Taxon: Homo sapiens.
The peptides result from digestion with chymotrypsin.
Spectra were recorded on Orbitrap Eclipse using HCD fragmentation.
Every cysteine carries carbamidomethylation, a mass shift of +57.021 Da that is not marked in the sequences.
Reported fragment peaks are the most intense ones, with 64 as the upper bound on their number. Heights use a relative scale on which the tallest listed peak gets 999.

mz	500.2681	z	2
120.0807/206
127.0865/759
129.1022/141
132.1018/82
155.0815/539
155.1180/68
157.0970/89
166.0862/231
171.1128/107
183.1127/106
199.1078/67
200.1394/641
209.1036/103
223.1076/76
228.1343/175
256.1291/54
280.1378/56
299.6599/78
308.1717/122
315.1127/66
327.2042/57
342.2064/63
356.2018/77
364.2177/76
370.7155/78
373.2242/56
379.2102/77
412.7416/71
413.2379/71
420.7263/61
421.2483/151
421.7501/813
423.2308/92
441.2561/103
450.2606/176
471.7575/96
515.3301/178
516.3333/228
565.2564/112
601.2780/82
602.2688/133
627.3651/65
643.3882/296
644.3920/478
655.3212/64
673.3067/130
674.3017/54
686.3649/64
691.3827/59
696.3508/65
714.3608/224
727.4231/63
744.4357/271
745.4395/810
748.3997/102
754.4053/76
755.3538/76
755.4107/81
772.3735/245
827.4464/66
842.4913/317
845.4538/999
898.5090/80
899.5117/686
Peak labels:
132.1018 → y1 +L
691.3827 → y6
748.3997 → y7 +G
845.4538 → y8 +P
423.2308 → y8^2+
471.7575 → y9^2+ +P
155.0815 → b2 +GP
755.3538 → b8
827.4464 → y8-18
127.0865 → a2
315.1127 → int(PGC)
601.2780 → int(PGCGKT)
Candidate: GPPGCGKTLL
Assignment confidence: very strong
Chemical formula: C43H74N12O13S | Calculated mass: 998.5219 Da | Bonds covered: 6 of 9 | Neutral mass: 998.522 Da
Apparently also in the isolation window: NLVAHANGGF, charge 2, m/z 500.25; its peaks: y1 166.0862, y2 223.1076, b2 228.1343, b3 327.2042, y6 602.2688, y7 673.3067, y8 772.3735